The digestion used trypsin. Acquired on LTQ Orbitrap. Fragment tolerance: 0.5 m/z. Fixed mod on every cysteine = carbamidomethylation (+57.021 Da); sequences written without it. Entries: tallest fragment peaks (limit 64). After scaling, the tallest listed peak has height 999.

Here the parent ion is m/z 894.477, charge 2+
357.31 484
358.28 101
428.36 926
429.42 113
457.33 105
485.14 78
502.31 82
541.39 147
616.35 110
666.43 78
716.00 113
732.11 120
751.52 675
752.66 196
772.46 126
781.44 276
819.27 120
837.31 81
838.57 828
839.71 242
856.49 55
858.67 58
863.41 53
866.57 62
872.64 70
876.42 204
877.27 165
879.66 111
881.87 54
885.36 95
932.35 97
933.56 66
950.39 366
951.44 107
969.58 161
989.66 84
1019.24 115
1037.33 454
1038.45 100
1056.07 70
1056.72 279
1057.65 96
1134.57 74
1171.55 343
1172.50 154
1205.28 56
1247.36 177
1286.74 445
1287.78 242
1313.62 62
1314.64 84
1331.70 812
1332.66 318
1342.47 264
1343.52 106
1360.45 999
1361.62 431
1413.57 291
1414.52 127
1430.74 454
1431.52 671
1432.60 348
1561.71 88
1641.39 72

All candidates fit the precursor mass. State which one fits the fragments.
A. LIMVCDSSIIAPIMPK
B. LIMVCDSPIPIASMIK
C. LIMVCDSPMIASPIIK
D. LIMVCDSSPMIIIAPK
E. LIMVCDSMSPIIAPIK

Answer E: LIMVCDSMSPIIAPIK. Matching b and y ions: 17 for A, 16 for B, 16 for C, 20 for D and 25 for E.

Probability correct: 99%
Ion assignments:
ion	m/z
y3	357.31
y4	428.36
y5	541.39
y7	751.52
y8	838.57
y9	969.58
y9 2+	485.14
y10	1056.72
y11	1171.55
y12	1331.70
y12 2+	666.43
y13	1430.74
y13 2+	716.00
y14	1561.71
y14 2+	781.44
b4	457.33
b6	732.11
b7	819.27
b8	950.39
b9	1037.33
b10	1134.57
b11	1247.36
b12	1360.45
b13	1431.52
y12-H2O	1313.62
y12-NH3	1314.64
y14-H2O 2+	772.46
b8-H2O	932.35
b13-H2O or y13-NH3	1413.57
precursor-H2O 2+	885.36
y4 13C	429.42
y7 13C	752.66
y8 13C	839.71
b8 13C	951.44
b9 13C	1038.45
y10 13C	1057.65
y11 13C	1172.50
y12 13C	1332.66
b12 13C	1361.62
b13 13C	1432.60